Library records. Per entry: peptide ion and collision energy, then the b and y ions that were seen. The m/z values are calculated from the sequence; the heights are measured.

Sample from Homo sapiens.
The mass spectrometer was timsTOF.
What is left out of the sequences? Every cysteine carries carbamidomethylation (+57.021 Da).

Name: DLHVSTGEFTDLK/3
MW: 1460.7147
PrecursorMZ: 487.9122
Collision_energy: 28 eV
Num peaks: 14
260.197 89 y2
366.177 54 b3
375.224 57 y3
465.246 55 b4
476.271 100 y4
552.278 56 b5
617.309 83 y11^2
623.340 42 y5
653.325 38 b6
710.347 91 b7
752.383 36 y6
809.404 31 y7
839.389 66 b8
910.452 15 y8

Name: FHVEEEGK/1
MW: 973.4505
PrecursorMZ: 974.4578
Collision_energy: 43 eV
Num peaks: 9
285.135 15 b2
384.203 100 b3
513.246 44 b4
591.262 61 y5
642.288 46 b5
690.330 8 y6
771.331 43 b6
827.389 56 y7
828.352 50 b7

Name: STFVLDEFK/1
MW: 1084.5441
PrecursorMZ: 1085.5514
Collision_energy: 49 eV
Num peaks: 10
294.181 65 y2
336.155 66 b3
423.224 66 y3
435.224 45 b4
538.251 75 y4
651.335 42 y5
663.335 79 b6
750.403 100 y6
792.377 43 b7
939.446 31 b8

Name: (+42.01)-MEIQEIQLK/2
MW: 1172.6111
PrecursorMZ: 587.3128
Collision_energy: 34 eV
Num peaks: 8
303.101 51 b2
388.255 89 y3
416.185 100 b3
501.340 53 y4
630.382 82 y5
673.286 81 b5
758.441 52 y6
871.525 41 y7

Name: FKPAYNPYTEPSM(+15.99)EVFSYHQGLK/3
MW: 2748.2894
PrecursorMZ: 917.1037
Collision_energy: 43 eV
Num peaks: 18
373.223 53 b3
490.253 100 y8^2
607.324 38 b5
677.827 73 y11^2
721.343 24 y12^2
721.367 37 b6
745.399 30 y6
769.869 28 y13^2
832.431 64 y7
836.372 40 b14^2
979.500 43 y8
981.483 28 b8
1014.972 63 y17^2
1071.994 48 y18^2
1078.568 49 y9
1207.611 34 y10
1211.573 37 b10
1237.570 54 y21^2

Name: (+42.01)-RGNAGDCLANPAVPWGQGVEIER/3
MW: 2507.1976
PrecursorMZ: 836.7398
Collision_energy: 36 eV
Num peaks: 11
415.722 30 y7^2
546.288 80 y4
620.280 69 b12^2
645.357 73 y5
669.815 97 b13^2
830.437 100 y7
932.431 82 b18^2
957.421 88 b9
981.966 83 b19^2
1005.989 39 y18^2
1170.590 71 y10

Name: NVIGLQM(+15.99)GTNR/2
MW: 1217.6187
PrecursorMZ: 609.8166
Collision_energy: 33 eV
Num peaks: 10
214.119 11 b2
327.203 100 b3
384.224 56 b4
497.308 49 b5
594.266 35 y5
722.325 88 y6
829.424 73 b8
835.409 58 y7
892.431 98 y8
1005.515 64 y9

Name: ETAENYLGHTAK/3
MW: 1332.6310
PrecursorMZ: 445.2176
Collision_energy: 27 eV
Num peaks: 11
302.135 100 b3
319.198 60 y3
395.216 96 y7^2
456.257 53 y4
513.278 71 y5
545.220 32 b5
626.362 53 y6
708.284 59 b6
789.425 36 y7
821.368 32 b7
903.468 32 y8

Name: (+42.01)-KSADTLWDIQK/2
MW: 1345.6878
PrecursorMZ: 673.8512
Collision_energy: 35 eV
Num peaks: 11
258.145 100 b2
275.171 26 y2
388.255 51 y3
503.282 21 y4
689.362 82 y5
802.446 58 y6
844.420 82 b7
903.493 65 y7
1018.520 43 y8
1089.557 26 y9
1176.589 50 y10

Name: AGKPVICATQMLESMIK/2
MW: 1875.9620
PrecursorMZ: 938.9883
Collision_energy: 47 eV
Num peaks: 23
257.161 21 b3
260.197 27 y2
354.214 58 b4
391.237 22 y3
453.282 71 b5
478.269 73 y4
566.366 100 b6
607.312 32 y5
720.396 62 y6
726.397 31 b7
797.434 42 b8
851.437 22 y7
898.482 8 b9
979.495 40 y8
1026.540 11 b10
1080.543 5 y9
1151.580 22 y10
1157.581 23 b11
1270.665 41 b12
1311.611 43 y11
1399.707 4 b13
1424.695 5 y12
1620.816 10 y14

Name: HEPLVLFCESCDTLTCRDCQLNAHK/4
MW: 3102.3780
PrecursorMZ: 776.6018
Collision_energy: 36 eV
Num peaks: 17
267.109 100 b2
576.314 71 b5
689.398 29 b6
701.819 23 y11^2
758.361 23 y12^2
808.885 33 y13^2
836.466 24 b7
866.399 27 y14^2
946.414 78 y15^2
981.923 28 b16^2
996.497 20 b8
1054.451 24 y17^2
1125.540 26 b9
1134.467 22 y18^2
1208.001 27 y19^2
1212.572 11 b10
1402.631 16 y11

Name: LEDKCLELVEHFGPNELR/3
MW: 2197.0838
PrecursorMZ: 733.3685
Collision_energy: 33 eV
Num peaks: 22
288.203 23 y2
485.249 56 y8^2
486.256 41 b4
549.770 81 y9^2
550.786 63 b9^2
628.341 26 y5
655.846 32 y11^2
683.837 14 b11^2
685.363 50 y6
757.371 84 b12^2
776.910 100 y13^2
832.431 23 y7
834.409 16 b14^2
856.925 75 y14^2
888.413 68 b7
891.430 65 b15^2
955.951 34 b16^2
978.486 27 y16^2
1001.497 34 b8
1043.007 15 y17^2
1229.608 32 b10
1310.685 15 y11

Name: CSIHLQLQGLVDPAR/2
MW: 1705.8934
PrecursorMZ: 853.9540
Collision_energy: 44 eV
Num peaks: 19
343.209 100 y3
361.154 55 b3
458.236 45 y4
498.213 90 b4
557.304 91 y5
611.297 83 b5
670.388 38 y6
727.410 39 y7
739.356 57 b6
852.440 98 b7
855.468 65 y8
968.552 64 y9
980.498 41 b8
1096.611 57 y10
1150.604 8 b10
1209.695 65 y11
1249.672 20 b11
1346.754 28 y12
1364.699 39 b12

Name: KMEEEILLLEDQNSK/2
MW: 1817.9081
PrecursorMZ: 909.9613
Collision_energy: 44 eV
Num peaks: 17
234.145 64 y2
348.188 89 y3
476.246 65 y4
518.228 35 b4
591.273 39 y5
647.271 41 b5
720.316 9 y6
760.355 43 b6
833.400 100 y7
873.439 9 b7
946.484 42 y8
986.523 37 b8
1059.568 41 y9
1099.607 67 b9
1301.695 35 y11
1471.735 27 b12
1559.780 40 y13